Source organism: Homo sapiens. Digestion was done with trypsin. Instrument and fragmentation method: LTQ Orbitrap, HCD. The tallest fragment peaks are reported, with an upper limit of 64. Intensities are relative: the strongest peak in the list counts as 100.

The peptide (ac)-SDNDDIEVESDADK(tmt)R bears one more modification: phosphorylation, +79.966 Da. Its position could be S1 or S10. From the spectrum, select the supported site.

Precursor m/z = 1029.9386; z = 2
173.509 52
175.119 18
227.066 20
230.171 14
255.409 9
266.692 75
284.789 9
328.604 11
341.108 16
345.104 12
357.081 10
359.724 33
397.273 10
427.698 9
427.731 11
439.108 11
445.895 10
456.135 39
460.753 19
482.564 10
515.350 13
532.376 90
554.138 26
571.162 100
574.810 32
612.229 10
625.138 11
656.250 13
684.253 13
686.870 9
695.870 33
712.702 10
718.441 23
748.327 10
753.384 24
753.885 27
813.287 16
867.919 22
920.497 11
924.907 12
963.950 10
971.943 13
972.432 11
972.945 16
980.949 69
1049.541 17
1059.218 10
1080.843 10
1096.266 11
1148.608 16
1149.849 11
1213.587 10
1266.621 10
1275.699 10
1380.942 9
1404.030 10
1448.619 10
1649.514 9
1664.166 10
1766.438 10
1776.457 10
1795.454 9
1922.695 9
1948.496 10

Modification at S1 explains y8 2+ at 574.810, y10 2+ at 695.870 and y11 2+ at 753.384; modification at S10 does not. The site is S1, and the peptide is written (ac)-S(ph)DNDDIEVESDADK(tmt)R.

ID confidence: 99%
Assigned peaks:
175.119: y1
227.066: b2-H3PO4
230.171: tag ion
341.108: b3-H3PO4
345.104: int. DND
456.135: b4-H3PO4
515.350: y2-NH3
532.376: y2
571.162: b5-H3PO4
574.810: y8 2+
684.253: b6-H3PO4
686.870: y10-H2O 2+
695.870: y10 2+
718.441: y4
753.384: y11 2+
753.885: y11 2+ iso1
813.287: b7-H3PO4
867.919: y13 2+
920.497: y6
980.949: precursor-H3PO4 2+
1049.541: y7
1148.608: y8